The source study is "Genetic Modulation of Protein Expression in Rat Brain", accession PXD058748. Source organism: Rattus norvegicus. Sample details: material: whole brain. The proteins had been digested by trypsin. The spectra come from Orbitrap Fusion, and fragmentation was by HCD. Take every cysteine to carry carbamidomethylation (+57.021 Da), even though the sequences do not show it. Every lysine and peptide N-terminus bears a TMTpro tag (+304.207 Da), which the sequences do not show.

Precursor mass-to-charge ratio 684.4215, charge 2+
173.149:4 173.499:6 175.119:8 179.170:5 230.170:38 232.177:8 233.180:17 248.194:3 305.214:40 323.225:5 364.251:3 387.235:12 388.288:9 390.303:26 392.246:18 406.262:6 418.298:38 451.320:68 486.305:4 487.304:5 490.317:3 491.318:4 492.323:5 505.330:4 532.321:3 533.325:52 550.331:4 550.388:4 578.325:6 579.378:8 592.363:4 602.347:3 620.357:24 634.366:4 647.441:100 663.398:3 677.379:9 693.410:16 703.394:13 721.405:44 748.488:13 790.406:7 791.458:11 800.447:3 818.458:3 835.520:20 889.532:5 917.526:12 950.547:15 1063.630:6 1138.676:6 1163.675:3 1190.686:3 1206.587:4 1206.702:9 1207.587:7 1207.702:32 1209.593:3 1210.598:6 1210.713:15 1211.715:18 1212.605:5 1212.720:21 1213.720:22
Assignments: 647.441 -> y3, 451.320 -> y1, 533.325 -> b2, 721.405 -> b4, 305.214 -> cleaved tag, 418.298 -> b1, 390.303 -> a1, 620.357 -> b3, 835.520 -> y5, 693.410 -> a4, 950.547 -> y6, 703.394 -> b4-H2O, 748.488 -> y4, 917.526 -> b6, 889.532 -> a6, 592.363 -> a3, 505.330 -> a2, 550.388 -> y2, 602.347 -> b3-H2O, 800.447 -> b5-H2O, 818.458 -> b5
Interpretation: IDSTPVK
Posterior probability: 99%
Mods: only the fixed ones
Formula: C49[13C]14H108N10[15N]4O18
Error: -2.4 ppm
Backbone bonds with an ion: 6 of 6
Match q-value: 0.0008